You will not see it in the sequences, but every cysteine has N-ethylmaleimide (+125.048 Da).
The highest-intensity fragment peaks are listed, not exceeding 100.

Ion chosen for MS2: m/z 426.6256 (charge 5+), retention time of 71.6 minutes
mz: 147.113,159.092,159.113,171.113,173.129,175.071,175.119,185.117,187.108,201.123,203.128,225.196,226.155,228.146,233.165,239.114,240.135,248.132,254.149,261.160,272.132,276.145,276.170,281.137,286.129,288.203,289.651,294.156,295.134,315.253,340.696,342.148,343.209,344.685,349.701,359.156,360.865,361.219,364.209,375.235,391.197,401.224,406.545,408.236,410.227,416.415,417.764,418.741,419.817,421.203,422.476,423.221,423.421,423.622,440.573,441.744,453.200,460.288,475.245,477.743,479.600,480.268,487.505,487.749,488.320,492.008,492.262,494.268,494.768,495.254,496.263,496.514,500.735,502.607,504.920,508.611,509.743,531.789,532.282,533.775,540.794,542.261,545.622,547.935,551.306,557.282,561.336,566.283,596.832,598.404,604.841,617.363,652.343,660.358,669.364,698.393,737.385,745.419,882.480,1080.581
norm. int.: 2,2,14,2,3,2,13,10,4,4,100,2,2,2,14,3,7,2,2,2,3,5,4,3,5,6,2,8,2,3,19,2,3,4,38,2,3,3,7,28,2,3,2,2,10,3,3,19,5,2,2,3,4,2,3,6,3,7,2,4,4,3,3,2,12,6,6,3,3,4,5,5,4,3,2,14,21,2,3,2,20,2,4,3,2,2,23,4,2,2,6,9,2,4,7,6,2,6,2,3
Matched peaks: 175.119 is y1 +R; 288.203 is y2 +L; 375.235 is y3 +S; 488.320 is y4 +L; 617.363 is y5 +E; 745.419 is y6 +Q; 882.480 is y7 +H; 441.744 is y7(2+); 492.262 is y8(2+) +T; 1080.581 is y9 +P; 540.794 is y9(2+); 360.865 is y9(3+); 604.841 is y10(2+) +K; 669.364 is y11(2+) +E; 479.600 is y12(3+) +V; 508.611 is y13(3+) +S; 276.170 is b2 +FK; 391.197 is b3 +D; 504.920 is b13(3+); 547.935 is b14(3+) +E; 364.209 is y6-18(2+); 531.789 is y9-18(2+); 532.282 is y9-17(2+); 660.358 is y11-18(2+); 295.134 is b5-17(2+); 423.221 is parent-17(5+); 423.421 is parent-17(5+) M+1; 423.622 is parent-17(5+) M+2
Candidates, best first:
1. FKDSQSVEKPTHQELSLR - 99%
Calculated mass: 2128.0913 Da
Precursor mass error: +0.2 ppm
Matched intensity: 29%
Protein match: Eukaryotic translation initiation factor 4G1, isoform B (eIF4G1, A8DZ29)
Location: 745-762
Neutral mass: 2128.092 Da
Order not fixed by the main ion series: F1-K2, S4-Q5

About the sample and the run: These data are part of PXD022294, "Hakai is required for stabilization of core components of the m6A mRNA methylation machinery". The sample was sourced from Drosophila melanogaster. Recorded for this sample: strain: S2R+; material: cells; genotype: control knockdown (lacZ dsRNA). Peptides were produced with trypsin as the protease. The peptide ions were fragmented by HCD; the mass spectrometer was Q Exactive Plus.